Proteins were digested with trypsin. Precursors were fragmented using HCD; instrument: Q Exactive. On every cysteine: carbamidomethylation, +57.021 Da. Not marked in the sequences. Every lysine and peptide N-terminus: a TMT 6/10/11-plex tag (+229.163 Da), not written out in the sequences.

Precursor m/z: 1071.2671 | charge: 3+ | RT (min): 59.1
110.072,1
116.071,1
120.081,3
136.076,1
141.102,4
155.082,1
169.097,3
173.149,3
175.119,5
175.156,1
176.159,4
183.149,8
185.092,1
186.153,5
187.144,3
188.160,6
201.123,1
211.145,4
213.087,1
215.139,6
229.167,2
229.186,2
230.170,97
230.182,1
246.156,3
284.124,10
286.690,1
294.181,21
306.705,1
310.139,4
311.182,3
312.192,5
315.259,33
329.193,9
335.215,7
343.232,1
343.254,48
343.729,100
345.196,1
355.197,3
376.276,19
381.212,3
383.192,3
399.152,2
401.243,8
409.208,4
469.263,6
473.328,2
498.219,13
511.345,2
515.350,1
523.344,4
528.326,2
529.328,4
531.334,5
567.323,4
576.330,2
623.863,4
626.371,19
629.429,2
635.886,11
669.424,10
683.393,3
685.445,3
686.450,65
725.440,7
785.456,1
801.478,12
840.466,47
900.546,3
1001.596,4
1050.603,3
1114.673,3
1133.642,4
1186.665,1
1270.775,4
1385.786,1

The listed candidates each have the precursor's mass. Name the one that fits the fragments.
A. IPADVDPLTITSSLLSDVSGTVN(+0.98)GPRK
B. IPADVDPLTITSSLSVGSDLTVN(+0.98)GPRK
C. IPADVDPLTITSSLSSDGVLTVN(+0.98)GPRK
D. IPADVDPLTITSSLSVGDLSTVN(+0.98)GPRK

IPADVDPLTITSSLSSDGVLTVN(+0.98)GPRK, listed as C.

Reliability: 0.99
Ion assignments:
- 141.102: int(PA-CO)
- 155.082: int(GP)
- 169.097: int(PA)
- 183.149: int(PL-CO)
- 185.092: int(DP-CO)
- 187.144: int(LT-CO)
- 201.123: int(SL)
- 211.145: int(PL)
- 213.087: int(DP)
- 215.139: int(LT)
- 230.170: tag ion
- 284.124: int(PAD)
- 294.181: int(PLT-H2O)
- 306.705: y3-NH3²⁺
- 311.182: int(GPR)
- 312.192: int(PLT)
- 315.259: a1
- 335.215: y4-NH3²⁺
- 343.254: b1
- 343.729: y4²⁺
- 376.276: y1
- 383.192: int(PADV)
- 401.243: y5²⁺
- 498.219: int(PADVD)
- 511.345: b3
- 515.350: y2-NH3
- 626.371: b4
- 629.429: y3
- 635.886: y10²⁺
- 669.424: y4-NH3
- 686.450: y4
- 725.440: b5
- 801.478: y5
- 840.466: b6
- 900.546: y6
- 1001.596: y7
- 1050.603: b8
- 1114.673: y8
- 1133.642: b9-H2O
- 1186.665: y21²⁺
- 1270.775: y10
- 1385.786: y11